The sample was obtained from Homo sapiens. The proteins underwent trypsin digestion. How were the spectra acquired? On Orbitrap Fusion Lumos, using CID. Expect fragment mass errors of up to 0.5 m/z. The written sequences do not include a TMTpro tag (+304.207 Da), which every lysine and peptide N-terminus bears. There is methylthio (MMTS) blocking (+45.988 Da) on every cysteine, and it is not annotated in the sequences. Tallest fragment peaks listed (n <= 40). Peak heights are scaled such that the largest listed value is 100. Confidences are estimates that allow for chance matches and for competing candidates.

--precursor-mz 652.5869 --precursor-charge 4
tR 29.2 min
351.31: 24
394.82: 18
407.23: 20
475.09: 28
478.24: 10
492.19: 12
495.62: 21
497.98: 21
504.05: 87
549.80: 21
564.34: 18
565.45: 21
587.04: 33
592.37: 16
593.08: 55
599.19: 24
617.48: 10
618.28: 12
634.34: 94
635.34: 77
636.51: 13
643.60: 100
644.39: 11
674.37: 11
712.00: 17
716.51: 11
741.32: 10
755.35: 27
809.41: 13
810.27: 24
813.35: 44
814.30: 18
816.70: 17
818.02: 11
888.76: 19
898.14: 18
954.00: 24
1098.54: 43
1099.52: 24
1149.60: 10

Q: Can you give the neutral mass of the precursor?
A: 2606.318 Da, from (m/z − 1.00728) × 4.

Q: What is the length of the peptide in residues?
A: The peptide is 19 residues long.

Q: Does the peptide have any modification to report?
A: Modifications to report: none.

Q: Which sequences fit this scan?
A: GSDHSSDKSPSTPEQGVQR
Posterior probability: 99%

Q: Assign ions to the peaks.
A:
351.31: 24 [b(4)++]
394.82: 18 [b(5)++]
407.23: 20 [y(7)++]
475.09: 28 [n/a]
478.24: 10 [n/a]
492.19: 12 [n/a]
495.62: 21 [b(7)++]
497.98: 21 [n/a]
504.05: 87 [b(9)+++]
549.80: 21 [y(10)++]
564.34: 18 [b(3)]
565.45: 21 [b(11)+++]
587.04: 33 [y(5)]
592.37: 16 [n/a]
593.08: 55 [y(11)++]
599.19: 24 [b(12)+++]
617.48: 10 [n/a]
618.28: 12 [n/a]
634.34: 94 [n/a]
635.34: 77 [n/a]
636.51: 13 [n/a]
643.60: 100 [n/a]
644.39: 11 [n/a]
674.37: 11 [n/a]
712.00: 17 [b(8)++]
716.51: 11 [y(6)]
741.32: 10 [n/a]
755.35: 27 [b(9)++]
809.41: 13 [y(12)++]
810.27: 24 [n/a]
813.35: 44 [y(7)]
814.30: 18 [y(7) isotope]
816.70: 17 [n/a]
818.02: 11 [n/a]
888.76: 19 [n/a]
898.14: 18 [b(12)++]
954.00: 24 [y(15)++]
1098.54: 43 [y(10)]
1099.52: 24 [y(10) isotope]
1149.60: 10 [n/a]

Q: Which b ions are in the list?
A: b3, b4, b5, b7, b8, b9, b11 and b12.

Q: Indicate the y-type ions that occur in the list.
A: y5, y6, y7, y10, y11, y12 and y15.